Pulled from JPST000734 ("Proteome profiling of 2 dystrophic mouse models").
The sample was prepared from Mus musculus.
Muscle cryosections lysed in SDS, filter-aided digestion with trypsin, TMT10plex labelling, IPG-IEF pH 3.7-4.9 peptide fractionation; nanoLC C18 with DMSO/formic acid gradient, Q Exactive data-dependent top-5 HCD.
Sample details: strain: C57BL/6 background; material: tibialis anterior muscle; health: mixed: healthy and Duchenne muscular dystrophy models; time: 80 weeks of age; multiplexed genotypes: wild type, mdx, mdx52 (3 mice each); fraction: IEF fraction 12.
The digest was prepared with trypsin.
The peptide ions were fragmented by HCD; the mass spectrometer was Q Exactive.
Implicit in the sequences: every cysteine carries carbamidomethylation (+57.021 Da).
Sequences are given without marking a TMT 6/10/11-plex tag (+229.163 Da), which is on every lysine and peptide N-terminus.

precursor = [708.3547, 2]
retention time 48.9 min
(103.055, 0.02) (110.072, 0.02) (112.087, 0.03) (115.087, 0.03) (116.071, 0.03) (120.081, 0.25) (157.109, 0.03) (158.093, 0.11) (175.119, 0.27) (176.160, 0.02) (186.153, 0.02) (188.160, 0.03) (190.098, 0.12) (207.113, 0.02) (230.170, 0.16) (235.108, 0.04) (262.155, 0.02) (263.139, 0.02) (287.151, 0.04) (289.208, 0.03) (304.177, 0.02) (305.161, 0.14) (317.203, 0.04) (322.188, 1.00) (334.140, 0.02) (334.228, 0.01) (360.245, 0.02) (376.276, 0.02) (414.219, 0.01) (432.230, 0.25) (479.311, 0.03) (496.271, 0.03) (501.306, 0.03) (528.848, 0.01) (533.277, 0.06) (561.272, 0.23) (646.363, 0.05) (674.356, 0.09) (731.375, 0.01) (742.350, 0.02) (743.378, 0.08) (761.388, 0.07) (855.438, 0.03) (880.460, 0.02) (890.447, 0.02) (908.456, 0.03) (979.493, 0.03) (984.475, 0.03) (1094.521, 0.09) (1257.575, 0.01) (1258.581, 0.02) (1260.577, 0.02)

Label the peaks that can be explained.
[(175.119, "y1"), (322.188, "y2"), (742.350, "y6"), (855.438, "y7"), (984.475, "y8"), (317.203, "b1"), (432.230, "b2"), (561.272, "b3"), (674.356, "b4"), (761.388, "b5"), (908.456, "b6"), (979.493, "b7"), (1094.521, "b8"), (157.109, "y1-H2O"), (158.093, "y1-NH3"), (304.177, "y2-H2O"), (305.161, "y2-NH3"), (414.219, "b2-H2O"), (743.378, "b5-H2O"), (890.447, "b6-H2O"), (289.208, "a1"), (533.277, "a3"), (646.363, "a4"), (880.460, "a6"), (207.113, "internal SF-CO"), (235.108, "internal SF"), (334.140, "internal FAD"), (112.087, "imm(R-NH3)"), (120.081, "imm(F)"), (230.170, "intact tag")]

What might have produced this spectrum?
{"SDEISFADFR": "99%"}